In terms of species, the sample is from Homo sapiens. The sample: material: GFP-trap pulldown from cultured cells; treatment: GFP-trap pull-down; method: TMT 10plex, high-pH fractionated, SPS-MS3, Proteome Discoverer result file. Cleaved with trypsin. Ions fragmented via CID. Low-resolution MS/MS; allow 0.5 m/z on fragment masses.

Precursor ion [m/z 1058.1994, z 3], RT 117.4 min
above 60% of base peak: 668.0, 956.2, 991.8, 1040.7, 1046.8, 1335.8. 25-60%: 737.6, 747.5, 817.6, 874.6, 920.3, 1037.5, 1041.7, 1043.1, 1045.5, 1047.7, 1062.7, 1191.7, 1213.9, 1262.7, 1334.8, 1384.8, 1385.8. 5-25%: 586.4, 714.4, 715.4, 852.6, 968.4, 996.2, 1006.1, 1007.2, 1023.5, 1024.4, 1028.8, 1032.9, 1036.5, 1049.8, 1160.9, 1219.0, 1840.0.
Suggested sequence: [+229.1629]-VPLAHPEDMDPSDNYAEPIDTIFK[+229.1629]
ID confidence: probable, 90%
Molecular formula: C137[13C]8H220N30[15N]2O45S
Intensity explained: 48%
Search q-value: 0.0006
Protein: Rho GTPase-activating protein 5 (ARHGAP5, Q13017)
Position in protein: 1077-1100
Protein's organism: Homo sapiens
What each peak is: b10^2 at 668.0; y4 at 737.6; b5 at 747.5; b13^2 at 817.6; y5 at 852.6; b14^2 at 874.6; y14^2 at 920.3; b15^2 at 956.2; b16^2 at 991.8; y16^2 at 1043.1; y7 at 1062.7; b19^2 at 1160.9; y8 at 1191.7; y19^2 at 1213.9; b20^2 at 1219.0; y9 at 1262.7; b10 at 1334.8